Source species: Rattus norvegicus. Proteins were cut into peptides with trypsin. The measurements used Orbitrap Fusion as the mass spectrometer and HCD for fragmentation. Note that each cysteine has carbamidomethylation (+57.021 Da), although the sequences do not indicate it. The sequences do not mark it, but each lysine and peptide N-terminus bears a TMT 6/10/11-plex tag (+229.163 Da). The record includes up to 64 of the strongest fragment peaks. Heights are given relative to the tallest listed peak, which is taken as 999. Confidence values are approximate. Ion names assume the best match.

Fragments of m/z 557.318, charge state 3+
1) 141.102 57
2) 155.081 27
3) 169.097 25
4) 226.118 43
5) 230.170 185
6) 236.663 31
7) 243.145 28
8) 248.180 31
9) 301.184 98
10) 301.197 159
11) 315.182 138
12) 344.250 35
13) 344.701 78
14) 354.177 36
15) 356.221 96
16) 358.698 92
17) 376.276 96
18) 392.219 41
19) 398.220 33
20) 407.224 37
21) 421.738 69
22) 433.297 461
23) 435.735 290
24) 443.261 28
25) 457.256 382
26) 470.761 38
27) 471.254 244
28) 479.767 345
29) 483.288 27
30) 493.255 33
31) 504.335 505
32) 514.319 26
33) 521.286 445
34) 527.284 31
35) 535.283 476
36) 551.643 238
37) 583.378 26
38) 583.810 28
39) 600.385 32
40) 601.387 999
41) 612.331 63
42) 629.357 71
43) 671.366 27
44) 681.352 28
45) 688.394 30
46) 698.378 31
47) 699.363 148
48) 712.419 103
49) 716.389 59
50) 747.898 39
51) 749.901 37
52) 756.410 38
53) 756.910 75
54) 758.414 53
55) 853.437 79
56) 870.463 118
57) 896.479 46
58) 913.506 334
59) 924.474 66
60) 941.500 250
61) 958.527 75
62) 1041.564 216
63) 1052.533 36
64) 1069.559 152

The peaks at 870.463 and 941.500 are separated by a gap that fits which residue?
Peak-to-peak difference 71.037; matches alanine (A), residue mass 71.037.

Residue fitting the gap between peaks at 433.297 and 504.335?
Delta = 71.038; match: alanine (A) (residue mass 71.037).

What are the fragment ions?
376.276: y1 +K, 433.297: y2 +G, 504.335: y3 +A, 601.387: y4 +P, 301.197: y4++, 629.357: b3 +RNE, 315.182: b3++, 716.389: b4 +S, 358.698: b4++, 407.224: b5++ +P, 870.463: b6 +G, 435.735: b6++, 941.500: b7 +A, 471.254: b7++, 1069.559: b8 +Q, 535.283: b8++, 583.810: b9++ +P, 583.378: y4-H2O, 712.419: y5-NH3, 483.288: b2-NH3, 612.331: b3-NH3, 698.378: b4-H2O, 699.363: b4-NH3, 398.220: b5-H2O++, 853.437: b6-NH3, 924.474: b7-NH3, 1052.533: b8-NH3, 688.394: a4, 913.506: a7, 1041.564: a8, 551.643: precursor-NH3+++, 141.102: int(PA-CO), 155.081: int(PG), 169.097: int(PA), 226.118: int(QP), 354.177: int(PGAQ), 230.170: tag ion

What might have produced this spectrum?
RNESPGAQPAGK
Confidence: 99%

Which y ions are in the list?
y1, y2, y3 and y4.

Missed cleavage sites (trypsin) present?
Missed cleavage count: 1; located after R1.

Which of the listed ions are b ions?
b3, b4, b5, b6, b7, b8 and b9.

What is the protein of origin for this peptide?
Regulator of G-protein signaling 3 (Rgs3, P49797), residues 810 to 821.